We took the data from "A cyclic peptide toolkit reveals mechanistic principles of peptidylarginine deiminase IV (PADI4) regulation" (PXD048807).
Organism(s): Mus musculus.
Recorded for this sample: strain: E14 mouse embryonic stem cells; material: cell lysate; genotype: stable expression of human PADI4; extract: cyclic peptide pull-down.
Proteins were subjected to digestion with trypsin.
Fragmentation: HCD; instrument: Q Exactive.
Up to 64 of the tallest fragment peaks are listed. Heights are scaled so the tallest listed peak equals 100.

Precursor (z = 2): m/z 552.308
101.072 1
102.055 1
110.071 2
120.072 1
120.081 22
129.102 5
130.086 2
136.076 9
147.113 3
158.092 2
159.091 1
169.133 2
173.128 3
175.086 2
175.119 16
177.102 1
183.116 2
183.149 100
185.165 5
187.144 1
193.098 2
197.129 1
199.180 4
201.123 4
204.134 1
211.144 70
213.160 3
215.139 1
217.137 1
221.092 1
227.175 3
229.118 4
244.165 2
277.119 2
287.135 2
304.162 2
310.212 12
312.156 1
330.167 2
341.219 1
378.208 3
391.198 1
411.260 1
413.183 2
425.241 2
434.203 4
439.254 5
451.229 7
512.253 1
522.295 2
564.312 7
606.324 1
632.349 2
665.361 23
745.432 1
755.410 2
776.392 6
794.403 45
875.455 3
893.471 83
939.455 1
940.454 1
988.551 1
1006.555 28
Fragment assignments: immonium E = 102.055 | immonium F = 120.081 | y(1)-NH3 = 158.092 | y(1) = 175.119 | a(2) = 183.149 | int. LV-CO = 185.165 | int. TI-CO = 187.144 | int. TI-H2O = 197.129 | int. VE-CO = 201.123 | b(2) = 211.144 | int. LV = 213.160 | int. TI = 215.139 | int. VE = 229.118 | int. FE = 277.119 | y(2)-NH3 = 287.135 | y(2) = 304.162 | b(3) = 310.212 | int. VET-H2O = 312.156 | int. VET = 330.167 | a(4) = 411.260 | y(3)-NH3 = 434.203 | b(4) = 439.254 | y(3) = 451.229 | b(5)-H2O = 522.295 | y(4) = 564.312 | y(5) = 665.361 | y(6)-H2O = 776.392 | y(6) = 794.403 | y(7)-H2O = 875.455 | y(7) = 893.471 | y(8)-H2O = 988.551 | y(8) = 1006.555
Likeliest peptide: PLVETIFER, 90%; or IPLSEEFLR, 5%
More than one peptide fits the precursor and some of the fragments.
Theoretical neutral mass: 1102.6023 Da | Precursor neutral mass: 1102.601 Da | Residues whose order the peaks leave open: none